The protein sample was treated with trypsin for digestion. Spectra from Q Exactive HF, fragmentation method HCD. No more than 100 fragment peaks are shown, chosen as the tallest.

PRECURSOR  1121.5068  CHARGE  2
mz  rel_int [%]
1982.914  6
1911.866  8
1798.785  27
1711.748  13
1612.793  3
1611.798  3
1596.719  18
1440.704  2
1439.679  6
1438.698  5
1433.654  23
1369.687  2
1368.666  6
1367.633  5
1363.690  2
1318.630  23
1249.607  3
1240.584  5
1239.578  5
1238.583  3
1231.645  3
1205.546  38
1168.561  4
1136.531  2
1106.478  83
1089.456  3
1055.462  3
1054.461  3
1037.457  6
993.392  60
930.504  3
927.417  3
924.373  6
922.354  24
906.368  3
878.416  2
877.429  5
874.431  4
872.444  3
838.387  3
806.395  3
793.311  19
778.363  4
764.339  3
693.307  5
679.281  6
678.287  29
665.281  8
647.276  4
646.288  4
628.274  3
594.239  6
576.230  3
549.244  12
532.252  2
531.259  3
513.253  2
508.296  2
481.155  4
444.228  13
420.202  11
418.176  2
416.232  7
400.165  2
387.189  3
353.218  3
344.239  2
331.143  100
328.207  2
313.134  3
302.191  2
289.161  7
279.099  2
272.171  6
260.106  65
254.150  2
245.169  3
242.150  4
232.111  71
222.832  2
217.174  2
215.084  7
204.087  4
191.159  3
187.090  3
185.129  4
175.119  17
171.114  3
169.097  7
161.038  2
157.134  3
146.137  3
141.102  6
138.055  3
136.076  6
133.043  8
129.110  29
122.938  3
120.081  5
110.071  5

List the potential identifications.
- C[Carbamidomethyl]VALSDYDLVLAEDEEMNR, probability 99%

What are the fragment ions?
y1 at 175.119, y2 at 289.161, y3 at 420.202, y4 at 549.244, y5 at 678.287, y6 at 793.311, y7 at 922.354, y8 at 993.392, y9 at 1106.478, y10 at 1205.546, y11 at 1318.630, y12 at 1433.654, y13 at 1596.719, y14 at 1711.748, y15 at 1798.785, y16 at 1911.866, y17 at 1982.914, b2 at 260.106, b3 at 331.143, b4 at 444.228, b5 at 531.259, b6 at 646.288, b8 at 924.373, b9 at 1037.457, b10 at 1136.531, b11 at 1249.607, y9-NH3 at 1089.456, b3-H2O at 313.134, b5-H2O at 513.253, b6-H2O at 628.274, b8-H2O at 906.368, a1 at 133.043, a2 at 232.111, a4 at 416.232, AL-CO internal at 157.134, VA internal at 171.114, AL internal at 185.129, DY internal at 279.099, ALSD internal at 387.189, SDYD internal at 481.155, imm. Y at 136.076

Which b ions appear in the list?
b2, b3, b4, b5, b6, b8, b9, b10 and b11.

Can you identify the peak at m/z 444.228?
m/z 444.228 = b4; the first 4 residues (CVAL), charge 1+.